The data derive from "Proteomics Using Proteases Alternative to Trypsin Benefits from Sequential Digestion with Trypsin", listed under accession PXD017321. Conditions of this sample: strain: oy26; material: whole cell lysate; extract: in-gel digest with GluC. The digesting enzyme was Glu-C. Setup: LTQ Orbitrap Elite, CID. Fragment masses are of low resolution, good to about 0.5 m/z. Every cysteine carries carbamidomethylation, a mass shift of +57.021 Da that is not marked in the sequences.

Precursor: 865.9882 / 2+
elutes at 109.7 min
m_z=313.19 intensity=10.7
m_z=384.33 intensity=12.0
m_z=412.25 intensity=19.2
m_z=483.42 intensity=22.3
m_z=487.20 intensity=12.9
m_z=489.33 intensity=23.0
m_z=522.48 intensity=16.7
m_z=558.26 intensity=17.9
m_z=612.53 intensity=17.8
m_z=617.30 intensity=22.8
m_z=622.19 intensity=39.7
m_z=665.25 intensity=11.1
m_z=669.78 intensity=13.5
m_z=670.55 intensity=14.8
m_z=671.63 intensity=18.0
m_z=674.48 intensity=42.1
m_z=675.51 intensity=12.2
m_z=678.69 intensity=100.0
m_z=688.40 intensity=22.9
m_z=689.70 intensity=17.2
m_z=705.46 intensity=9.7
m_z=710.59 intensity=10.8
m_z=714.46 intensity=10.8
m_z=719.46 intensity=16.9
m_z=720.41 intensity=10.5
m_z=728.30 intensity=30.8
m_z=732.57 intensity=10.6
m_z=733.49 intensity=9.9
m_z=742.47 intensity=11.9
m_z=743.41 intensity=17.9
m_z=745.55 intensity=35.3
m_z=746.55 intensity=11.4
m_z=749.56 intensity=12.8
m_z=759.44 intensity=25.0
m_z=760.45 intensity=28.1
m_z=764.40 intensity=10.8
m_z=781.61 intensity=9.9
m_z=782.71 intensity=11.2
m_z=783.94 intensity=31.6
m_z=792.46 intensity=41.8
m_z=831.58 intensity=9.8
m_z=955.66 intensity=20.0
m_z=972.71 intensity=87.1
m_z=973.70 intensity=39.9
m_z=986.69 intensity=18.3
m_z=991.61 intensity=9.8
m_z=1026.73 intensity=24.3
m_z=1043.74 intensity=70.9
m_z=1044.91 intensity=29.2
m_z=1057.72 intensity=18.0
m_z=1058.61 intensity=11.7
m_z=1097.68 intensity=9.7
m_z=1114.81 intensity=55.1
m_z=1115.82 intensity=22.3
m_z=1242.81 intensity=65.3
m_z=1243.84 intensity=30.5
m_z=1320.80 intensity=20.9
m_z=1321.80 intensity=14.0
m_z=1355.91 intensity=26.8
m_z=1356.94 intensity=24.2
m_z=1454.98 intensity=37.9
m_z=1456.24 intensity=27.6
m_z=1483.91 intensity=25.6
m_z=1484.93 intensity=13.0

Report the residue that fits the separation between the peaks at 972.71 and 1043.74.
Taking the difference yields 71.03, in agreement with alanine (A), residue mass 71.04.

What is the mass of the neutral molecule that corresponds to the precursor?
The neutral mass is 1729.962 Da, from (m/z − 1.00728) × 2.

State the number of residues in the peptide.
It contains 16 residues.

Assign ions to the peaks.
384.33 a4
412.25 b4
489.33 y4
522.48 b10²⁺
617.30 y5
622.19 b12²⁺
674.48 b6
675.51 b6 13C
678.69 b13²⁺
688.40 y6
728.30 b14²⁺
742.47 y7-NH3
745.55 b7
746.55 b7 13C
759.44 y7
792.46 b15²⁺
831.58 a8
955.66 b9-NH3
972.71 b9
973.70 b9 13C
986.69 y9
1026.73 b10-NH3
1043.74 b10
1044.91 b10 13C
1057.72 y10
1058.61 y10 13C
1097.68 b11-NH3
1114.81 b11
1115.82 b11 13C
1242.81 b12
1243.84 b12 13C
1355.91 b13
1356.94 b13 13C
1454.98 b14

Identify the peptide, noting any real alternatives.
VIAKYVANIAAQLVEE
P(correct): 0.99
Other candidates: none

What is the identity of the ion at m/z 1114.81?
m/z 1114.81 is assigned as b11, that is, the first 11 residues (VIAKYVANIAA), charge 1+.